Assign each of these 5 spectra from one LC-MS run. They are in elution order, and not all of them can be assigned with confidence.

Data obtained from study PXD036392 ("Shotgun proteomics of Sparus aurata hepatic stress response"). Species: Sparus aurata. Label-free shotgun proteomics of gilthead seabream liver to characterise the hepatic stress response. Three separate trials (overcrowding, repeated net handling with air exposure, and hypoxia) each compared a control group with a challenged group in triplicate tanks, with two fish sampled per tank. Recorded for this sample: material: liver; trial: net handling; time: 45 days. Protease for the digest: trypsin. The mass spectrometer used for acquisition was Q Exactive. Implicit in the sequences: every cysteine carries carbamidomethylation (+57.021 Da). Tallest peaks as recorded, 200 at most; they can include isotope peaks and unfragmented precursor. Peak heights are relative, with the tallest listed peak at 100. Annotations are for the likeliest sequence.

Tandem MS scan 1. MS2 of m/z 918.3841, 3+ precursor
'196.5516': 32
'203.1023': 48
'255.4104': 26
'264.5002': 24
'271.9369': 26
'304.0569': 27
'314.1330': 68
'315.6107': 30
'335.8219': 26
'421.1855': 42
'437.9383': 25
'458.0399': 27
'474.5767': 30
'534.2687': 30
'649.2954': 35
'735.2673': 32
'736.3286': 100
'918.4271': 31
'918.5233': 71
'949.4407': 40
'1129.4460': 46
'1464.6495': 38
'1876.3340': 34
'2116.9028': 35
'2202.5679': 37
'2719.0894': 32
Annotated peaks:
* 421.19 = y_3+
* 534.27 = y_4+
* 649.30 = y_5+
* 736.33 = y_6+
* 949.44 = y_8+
* 203.10 = b_2+
* 314.13 = b_3-H2O+
Leading candidate: TTETSDENCNHASTQQNVSDLCNK, 90%
Monoisotopic mass: 2752.1301 Da
Cleavages seen: 6 of 23

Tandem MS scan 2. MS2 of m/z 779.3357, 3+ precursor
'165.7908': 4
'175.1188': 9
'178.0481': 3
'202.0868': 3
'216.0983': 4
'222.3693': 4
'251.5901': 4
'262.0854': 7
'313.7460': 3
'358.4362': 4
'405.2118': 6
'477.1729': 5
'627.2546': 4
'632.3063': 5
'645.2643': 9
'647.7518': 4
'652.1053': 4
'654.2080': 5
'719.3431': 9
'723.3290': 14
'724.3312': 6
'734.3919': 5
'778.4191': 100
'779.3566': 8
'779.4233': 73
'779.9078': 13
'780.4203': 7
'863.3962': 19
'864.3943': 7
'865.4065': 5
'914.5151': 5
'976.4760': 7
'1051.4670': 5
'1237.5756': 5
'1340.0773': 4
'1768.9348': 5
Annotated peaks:
* 175.12 = y_1+
* 632.31 = y_5+
* 719.34 = y_6+
* 863.40 = y_8+
* 976.48 = y_9+
* 262.09 = b_2+
* 477.17 = b_4+
* 645.26 = b_6+
* 627.25 = b_6-H2O+
* 216.10 = internal TN
* 864.39 = y_8+ M+1
Leading candidate: TCTNPAPDGGGATCLGSSSQNQR, 90%
Monoisotopic mass: 2334.9917 Da
Cleavages seen: 8 of 22

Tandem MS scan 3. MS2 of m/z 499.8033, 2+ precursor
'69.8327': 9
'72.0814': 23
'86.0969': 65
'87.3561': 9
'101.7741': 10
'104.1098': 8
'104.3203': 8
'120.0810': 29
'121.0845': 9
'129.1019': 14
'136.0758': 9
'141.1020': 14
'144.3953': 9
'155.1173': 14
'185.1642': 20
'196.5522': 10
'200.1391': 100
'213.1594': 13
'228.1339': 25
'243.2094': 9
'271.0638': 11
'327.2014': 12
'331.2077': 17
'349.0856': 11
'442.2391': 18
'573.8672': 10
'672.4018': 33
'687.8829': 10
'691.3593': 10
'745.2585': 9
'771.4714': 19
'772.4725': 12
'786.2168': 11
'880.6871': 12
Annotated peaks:
* 331.21 = y_3+
* 672.40 = y_6+
* 771.47 = y_7+
* 228.13 = b_2+
* 327.20 = b_3+
* 442.24 = y_4-H2O+
* 200.14 = a_2+
* 185.16 = internal IV-CO
* 213.16 = internal IV
* 72.08 = immonium V
* 86.10 = immonium L/I
* 772.47 = y_7+ M+1
Leading candidate: NIVLVEGVR, 90%
Monoisotopic mass: 997.5920 Da
Cleavages seen: 3 of 8

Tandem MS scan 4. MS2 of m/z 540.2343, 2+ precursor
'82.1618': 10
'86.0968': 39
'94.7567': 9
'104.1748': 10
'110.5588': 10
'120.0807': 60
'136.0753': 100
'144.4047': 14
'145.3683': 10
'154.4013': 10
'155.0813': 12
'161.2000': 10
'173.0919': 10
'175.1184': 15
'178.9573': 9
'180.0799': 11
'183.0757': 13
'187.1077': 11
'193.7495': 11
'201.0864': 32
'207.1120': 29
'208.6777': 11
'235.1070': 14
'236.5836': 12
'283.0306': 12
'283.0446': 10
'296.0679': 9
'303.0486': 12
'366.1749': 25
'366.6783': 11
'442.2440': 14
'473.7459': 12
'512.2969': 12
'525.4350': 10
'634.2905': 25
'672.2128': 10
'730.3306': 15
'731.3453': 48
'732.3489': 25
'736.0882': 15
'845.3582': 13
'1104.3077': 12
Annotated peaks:
* 175.12 = y_1+
* 730.33 = y_5+
* 845.36 = y_6+
* 235.11 = b_2+
* 207.11 = a_2+
* 120.08 = immonium F
* 136.08 = immonium Y
Leading candidate: YADYNMFR, 90%
Monoisotopic mass: 1078.4542 Da
Cleavages seen: 3 of 7

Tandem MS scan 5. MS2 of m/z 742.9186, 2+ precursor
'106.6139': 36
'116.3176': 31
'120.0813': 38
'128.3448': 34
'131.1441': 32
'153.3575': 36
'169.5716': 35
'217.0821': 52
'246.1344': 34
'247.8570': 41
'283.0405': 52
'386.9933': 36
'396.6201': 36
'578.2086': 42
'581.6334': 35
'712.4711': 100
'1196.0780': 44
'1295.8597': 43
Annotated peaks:
* 712.47 = y_6+
* 217.08 = b_2+
Leading candidate: SESLGDALPLIITR, 60%